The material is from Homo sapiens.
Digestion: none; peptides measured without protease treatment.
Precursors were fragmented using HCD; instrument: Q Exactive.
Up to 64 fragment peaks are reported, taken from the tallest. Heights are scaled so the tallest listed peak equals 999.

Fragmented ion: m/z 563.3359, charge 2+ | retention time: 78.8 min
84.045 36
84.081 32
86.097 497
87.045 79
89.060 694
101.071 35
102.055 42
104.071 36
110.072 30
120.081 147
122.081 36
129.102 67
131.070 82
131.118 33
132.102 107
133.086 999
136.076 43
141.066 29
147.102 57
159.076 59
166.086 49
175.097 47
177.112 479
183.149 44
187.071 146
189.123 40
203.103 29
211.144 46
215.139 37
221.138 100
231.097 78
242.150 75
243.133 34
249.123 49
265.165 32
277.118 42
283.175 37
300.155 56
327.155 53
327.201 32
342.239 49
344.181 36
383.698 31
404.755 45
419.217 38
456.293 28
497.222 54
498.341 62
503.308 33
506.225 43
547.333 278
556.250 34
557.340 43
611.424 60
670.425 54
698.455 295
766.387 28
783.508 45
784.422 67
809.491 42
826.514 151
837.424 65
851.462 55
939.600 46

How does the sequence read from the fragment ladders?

The precursor, m/z 563.3359 with charge state 2+, has neutral mass 1124.657 Da.

Start at 19.018 (water plus a proton) and follow the y series from the C-terminus:
y1 132.102: +113.084 = L/I
y3 342.239: +210.137 = a gap (could be L/I + P, in either order)
y4 498.341: +156.102 = R
y5 611.424: +113.083 = L/I
y6 698.455: +87.031 = S
y7 826.514: +128.059 = Q
y8 939.600: +113.086 = L/I
The last y ion falls 186.06 short of MH+, which corresponds to a gap (could be W, or A + D, or E + G, in either order)

For the b series, read from the N-terminus and start from a proton (1.007):
b? 187.071: +186.064 = a gap (could be W, or A + D, or E + G, in either order)
b? 300.155: +113.084 = L/I

Partial sequence: [186.064 Da]LQSLR[210.137 Da]L. L is written for L/I.

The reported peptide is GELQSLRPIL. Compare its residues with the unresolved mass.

- GE: calculated 186.064, observed 186.064
- PI: calculated 210.137, observed 210.137
Whole peptide: calculated 1124.655 Da, measured 1124.657.

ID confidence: 0.99
Labelled peaks:
84.045,imm E-H2O
86.097,imm L/I
101.071,imm Q
102.055,imm E
132.102,y1
159.076,a2
187.071,b2
300.155,b3
342.239,y3
404.755,y7-H2O 2+
498.341,y4
611.424,y5
698.455,y6
809.491,y7-NH3
826.514,y7
939.600,y8